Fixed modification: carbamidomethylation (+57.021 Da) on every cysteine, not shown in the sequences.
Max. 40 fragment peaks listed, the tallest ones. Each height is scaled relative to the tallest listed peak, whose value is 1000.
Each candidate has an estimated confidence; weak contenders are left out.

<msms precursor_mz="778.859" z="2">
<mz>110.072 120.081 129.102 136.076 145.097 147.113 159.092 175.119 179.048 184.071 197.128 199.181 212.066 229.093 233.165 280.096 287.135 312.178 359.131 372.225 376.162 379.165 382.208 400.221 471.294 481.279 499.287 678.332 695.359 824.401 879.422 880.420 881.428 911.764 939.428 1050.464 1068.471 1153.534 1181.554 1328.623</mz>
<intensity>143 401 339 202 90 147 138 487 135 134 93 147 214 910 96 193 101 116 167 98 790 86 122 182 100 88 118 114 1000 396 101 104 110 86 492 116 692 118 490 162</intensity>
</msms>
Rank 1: NNFLEDEPSAQHR, almost certain
Chemical formula: C65H97N21O24
Calculated mass: 1555.7015 Da
Matched intensity: 69%
Backbone bonds with an ion: 8 of 12
Protein match: Kallikrein-1 (Klk1, P15947)
Location: 78-90
Organism: Mus musculus
Residues the ladder does not order: P8-Q11
What each peak is:
mz,ion
175.119,y1
312.178,y2
695.359,y6
824.401,y7
939.428,y8
1068.471,y9
1181.554,y10
1328.623,y11
229.093,b2
376.162,b3
678.332,y6-NH3
1050.464,y9-H2O
212.066,b2-NH3
359.131,b3-NH3
287.135,internal-SAQ
110.072,immonium H
120.081,immonium F

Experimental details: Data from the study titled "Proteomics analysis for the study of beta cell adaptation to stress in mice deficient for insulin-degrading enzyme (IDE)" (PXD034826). Organism of origin: Mus musculus. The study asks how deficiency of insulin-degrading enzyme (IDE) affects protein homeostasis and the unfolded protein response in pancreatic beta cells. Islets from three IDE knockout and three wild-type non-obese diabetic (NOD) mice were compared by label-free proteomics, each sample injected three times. Sample conditions: strain: NOD; material: pancreatic islets. Cleavage enzyme: trypsin. Spectrometer: timsTOF. Fragment m/z values are singly charged equivalents where a charge could be assigned, and as recorded otherwise.